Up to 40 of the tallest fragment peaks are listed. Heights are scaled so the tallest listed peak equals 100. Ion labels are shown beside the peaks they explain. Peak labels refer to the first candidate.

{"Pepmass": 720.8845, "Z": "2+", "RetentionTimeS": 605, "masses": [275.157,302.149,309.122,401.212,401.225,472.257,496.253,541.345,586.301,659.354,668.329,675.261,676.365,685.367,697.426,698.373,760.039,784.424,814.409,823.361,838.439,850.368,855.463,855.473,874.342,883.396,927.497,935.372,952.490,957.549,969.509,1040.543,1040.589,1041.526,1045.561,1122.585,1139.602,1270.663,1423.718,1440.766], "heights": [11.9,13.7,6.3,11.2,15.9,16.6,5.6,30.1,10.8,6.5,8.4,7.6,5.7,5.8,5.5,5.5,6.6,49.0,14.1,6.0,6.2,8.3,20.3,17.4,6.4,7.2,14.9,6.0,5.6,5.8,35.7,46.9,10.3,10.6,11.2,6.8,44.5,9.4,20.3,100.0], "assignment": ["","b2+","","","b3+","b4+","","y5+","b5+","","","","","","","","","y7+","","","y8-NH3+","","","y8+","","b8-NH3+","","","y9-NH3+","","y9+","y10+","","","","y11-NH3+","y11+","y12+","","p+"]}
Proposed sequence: (cam)-IMVANANEPGVLR
Certainty: leaning, 80%
Close rivals: anything else - doubtful, 20%

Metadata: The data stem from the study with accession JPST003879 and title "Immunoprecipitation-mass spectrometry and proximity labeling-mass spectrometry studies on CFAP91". The sample analysed here came from Mus musculus. Sample details: method: nanoLC-MS/MS, timsTOF Pro. For digestion, trypsin was used.